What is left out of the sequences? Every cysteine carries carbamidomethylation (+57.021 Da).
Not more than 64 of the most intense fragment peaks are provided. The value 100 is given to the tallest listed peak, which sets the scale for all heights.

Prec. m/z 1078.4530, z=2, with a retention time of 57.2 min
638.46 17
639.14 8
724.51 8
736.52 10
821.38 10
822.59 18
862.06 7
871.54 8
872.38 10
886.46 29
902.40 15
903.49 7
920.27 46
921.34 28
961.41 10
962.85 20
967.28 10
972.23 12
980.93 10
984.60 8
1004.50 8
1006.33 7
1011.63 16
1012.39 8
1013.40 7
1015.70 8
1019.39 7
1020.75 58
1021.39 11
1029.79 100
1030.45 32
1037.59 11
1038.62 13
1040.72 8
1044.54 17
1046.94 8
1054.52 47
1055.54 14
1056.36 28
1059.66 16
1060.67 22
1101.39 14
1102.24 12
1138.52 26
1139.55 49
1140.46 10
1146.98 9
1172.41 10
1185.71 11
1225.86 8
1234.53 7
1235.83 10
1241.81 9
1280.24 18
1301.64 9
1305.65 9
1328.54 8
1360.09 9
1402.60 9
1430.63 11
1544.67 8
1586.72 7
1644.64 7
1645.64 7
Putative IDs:
  DPALDTNGSLAT[+79.9663]PSPS[+79.9663]PEAR - 0.60
  DPALDTNGSLATPS[+79.9663]PS[+79.9663]PEAR - 0.25
  DPALDTNGSLAT[+79.9663]PS[+79.9663]PSPEAR - 0.15
Organism: Mus musculus
Assignments, assuming the first:
1029.79,prec-H3PO4 2+
1020.75,y19 2+
920.27,y8
921.34,y8 iso1
1138.52,b12-H3PO4
638.46,y6-H3PO4
902.40,y8-H2O
1101.39,y9
1102.24,y9 iso1
1037.59,b11-H2O
736.52,y6
1172.41,y10
1402.60,b14-H2O
984.60,b10
871.54,b9 or y16-H2O 2+
639.14,y5
1645.64,y15 iso1
1586.72,b16-H3PO4
1644.64,y15

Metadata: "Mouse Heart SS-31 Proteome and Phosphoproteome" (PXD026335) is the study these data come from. The sample originates from Mus musculus. Conditions of this sample: material: heart; extract: phosphopeptide enrichment (Fe-IMAC); method: LTQ Orbitrap Velos, CID ion trap MS/MS. Proteins were proteolysed with trypsin. The spectra were recorded with CID fragmentation. The fragment scans are low resolution (about ±0.5 m/z).